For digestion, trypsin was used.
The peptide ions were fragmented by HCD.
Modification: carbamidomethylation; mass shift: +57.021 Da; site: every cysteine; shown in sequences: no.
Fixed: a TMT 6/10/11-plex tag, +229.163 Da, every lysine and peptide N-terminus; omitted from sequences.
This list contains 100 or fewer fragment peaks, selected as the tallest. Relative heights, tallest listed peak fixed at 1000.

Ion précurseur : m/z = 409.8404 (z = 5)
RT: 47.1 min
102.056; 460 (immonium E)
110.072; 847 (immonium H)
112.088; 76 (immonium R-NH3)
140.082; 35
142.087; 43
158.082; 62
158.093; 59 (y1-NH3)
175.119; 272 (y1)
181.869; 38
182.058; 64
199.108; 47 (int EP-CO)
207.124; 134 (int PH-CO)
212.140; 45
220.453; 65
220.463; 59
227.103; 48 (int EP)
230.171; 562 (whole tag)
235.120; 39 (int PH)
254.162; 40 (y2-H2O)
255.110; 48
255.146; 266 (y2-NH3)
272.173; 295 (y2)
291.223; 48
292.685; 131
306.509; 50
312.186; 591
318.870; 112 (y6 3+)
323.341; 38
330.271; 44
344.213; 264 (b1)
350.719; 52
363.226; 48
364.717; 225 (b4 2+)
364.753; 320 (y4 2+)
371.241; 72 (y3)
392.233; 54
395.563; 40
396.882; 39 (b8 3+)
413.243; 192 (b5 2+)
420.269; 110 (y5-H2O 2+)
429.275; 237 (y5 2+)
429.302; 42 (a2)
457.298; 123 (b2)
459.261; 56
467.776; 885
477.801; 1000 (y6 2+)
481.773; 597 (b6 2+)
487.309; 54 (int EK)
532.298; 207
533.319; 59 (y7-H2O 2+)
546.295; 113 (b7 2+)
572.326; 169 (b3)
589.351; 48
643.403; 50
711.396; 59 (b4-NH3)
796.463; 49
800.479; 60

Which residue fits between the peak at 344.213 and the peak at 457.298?
The interval measures 113.085 and matches leucine or isoleucine (L/I), residue mass 113.084.

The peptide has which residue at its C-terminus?
It is arginine (R).

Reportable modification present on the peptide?
None.

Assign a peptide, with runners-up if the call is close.
NLDRPHEPEKVPR, 0.99

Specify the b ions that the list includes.
b1, b2, b3, b4, b5, b6, b7 and b8.

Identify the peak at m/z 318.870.
The peak at m/z 318.870 belongs to y6 3+, i.e. the last 6 residues (PEKVPR), charge 3+.